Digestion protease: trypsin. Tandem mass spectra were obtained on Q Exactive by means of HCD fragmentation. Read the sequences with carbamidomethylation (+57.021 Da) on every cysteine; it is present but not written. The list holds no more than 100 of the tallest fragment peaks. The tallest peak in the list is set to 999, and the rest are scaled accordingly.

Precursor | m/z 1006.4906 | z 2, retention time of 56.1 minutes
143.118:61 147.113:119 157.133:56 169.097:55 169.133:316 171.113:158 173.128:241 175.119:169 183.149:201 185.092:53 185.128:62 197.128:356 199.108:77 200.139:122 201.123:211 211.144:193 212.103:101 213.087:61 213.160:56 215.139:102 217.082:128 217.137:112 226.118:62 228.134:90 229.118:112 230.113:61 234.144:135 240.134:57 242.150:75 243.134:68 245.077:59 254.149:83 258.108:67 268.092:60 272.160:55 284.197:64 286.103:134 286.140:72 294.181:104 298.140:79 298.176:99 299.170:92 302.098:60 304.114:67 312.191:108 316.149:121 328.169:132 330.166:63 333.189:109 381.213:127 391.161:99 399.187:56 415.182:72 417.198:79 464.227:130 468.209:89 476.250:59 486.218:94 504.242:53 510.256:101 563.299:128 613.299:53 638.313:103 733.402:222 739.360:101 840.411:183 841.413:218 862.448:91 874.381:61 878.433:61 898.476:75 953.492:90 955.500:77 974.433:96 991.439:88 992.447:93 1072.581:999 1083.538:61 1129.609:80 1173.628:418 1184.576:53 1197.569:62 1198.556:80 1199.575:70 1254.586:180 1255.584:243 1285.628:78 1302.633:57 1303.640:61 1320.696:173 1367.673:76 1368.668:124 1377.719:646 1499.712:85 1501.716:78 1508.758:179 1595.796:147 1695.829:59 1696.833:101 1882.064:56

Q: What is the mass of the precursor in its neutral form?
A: Mass (neutral) 2010.967 Da, computed as (m/z − 1.00728) × 2.

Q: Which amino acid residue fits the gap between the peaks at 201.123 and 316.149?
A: The gap amounts to 115.026; the matching residue is aspartate (D) at residue mass 115.027.

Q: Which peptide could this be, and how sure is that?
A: SIDTSMGFTPLEGLVMGTR
Confidence in the match: strong, 90%
Other contenders: none in contention

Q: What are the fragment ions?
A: 175.119 = y1, 333.189 = y3, 464.227 = y4, 563.299 = y5, 733.402 = y7, 862.448 = y8, 1072.581 = y10, 1173.628 = y11, 1320.696 = y12, 1377.719 = y13, 1508.758 = y14, 1595.796 = y15, 1696.833 = y16, 201.123 = b2, 316.149 = b3, 417.198 = b4, 840.411 = y16-NH3++, 298.140 = b3-H2O, 399.187 = b4-H2O, 486.218 = b5-H2O, 173.128 = a2, 286.103 = DTS-H2O internal, 294.181 = TPL-H2O internal, 304.114 = DTS internal, 312.191 = TPL internal, 330.166 = IDT internal

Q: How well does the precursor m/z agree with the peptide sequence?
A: Theoretical m/z 1006.4950; mass error -4.4 ppm.